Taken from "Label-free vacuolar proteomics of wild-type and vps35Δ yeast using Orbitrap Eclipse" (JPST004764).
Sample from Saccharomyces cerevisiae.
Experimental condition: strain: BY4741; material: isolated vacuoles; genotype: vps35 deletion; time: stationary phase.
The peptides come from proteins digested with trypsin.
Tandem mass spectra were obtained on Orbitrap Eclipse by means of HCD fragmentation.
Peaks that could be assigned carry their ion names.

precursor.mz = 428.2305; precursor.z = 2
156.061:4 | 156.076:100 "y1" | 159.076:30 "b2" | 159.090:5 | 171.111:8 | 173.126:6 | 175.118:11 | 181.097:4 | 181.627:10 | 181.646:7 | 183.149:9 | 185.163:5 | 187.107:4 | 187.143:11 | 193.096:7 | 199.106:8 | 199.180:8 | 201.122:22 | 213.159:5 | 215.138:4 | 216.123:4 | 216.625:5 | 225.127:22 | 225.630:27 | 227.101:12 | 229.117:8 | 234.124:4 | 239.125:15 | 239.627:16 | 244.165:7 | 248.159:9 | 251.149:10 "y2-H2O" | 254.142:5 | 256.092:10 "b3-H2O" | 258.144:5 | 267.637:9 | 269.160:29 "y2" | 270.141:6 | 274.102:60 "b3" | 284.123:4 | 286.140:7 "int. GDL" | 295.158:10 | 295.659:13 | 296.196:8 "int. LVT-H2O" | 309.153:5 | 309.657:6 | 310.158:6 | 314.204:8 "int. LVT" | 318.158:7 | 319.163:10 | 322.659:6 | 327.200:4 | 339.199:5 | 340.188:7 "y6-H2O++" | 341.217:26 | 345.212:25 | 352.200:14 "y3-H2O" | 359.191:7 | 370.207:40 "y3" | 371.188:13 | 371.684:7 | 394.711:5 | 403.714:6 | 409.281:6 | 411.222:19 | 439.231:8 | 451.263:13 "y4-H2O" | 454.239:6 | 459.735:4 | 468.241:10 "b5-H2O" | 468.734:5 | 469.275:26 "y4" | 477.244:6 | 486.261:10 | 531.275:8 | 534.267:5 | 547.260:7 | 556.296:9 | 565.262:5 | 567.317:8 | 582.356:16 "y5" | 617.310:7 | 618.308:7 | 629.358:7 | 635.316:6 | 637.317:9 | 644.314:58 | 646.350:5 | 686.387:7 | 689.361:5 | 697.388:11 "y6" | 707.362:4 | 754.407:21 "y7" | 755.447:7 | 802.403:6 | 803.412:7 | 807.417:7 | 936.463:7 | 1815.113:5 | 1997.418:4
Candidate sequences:
  TGDLVTIH 0.99
Modified residues: none | Mass error: -3.9 ppm | Bond coverage: 7 of 7 | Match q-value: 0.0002 | Observed mass: 854.446 Da | Residues whose order the peaks leave open: none